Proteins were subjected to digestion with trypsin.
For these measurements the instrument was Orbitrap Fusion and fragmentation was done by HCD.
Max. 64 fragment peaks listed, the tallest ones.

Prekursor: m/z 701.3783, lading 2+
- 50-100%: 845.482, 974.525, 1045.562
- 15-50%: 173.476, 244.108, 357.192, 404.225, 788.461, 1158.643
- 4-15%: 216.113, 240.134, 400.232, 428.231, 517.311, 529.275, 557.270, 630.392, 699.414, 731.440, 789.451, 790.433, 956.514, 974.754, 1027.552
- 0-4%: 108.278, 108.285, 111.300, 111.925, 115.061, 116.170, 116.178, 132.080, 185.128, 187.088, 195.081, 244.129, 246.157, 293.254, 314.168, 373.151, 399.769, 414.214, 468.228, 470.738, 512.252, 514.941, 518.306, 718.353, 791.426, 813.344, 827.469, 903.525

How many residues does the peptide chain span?
A total of 14 residues.

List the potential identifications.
{"GWLAEGGTLIGTAR": "99%"}

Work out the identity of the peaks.
mz,ion
246.157,y2+
404.225,y4+
517.311,y5+
630.392,y6+
731.440,y7+
788.461,y8+
845.482,y9+
974.525,y10+
1045.562,y11+
1158.643,y12+
244.108,b2+
357.192,b3+
428.231,b4+
557.270,b5+
827.469,y9-H2O+
956.514,y10-H2O+
1027.552,y11-H2O+
216.113,a2+
400.232,a4+
529.275,a5+
185.128,int. LA
314.168,int. LAE

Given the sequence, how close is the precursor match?
The theoretical m/z is 701.3779, which gives an error of +0.6 ppm.

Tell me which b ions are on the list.
b2, b3, b4 and b5.

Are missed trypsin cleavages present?
The peptide contains none.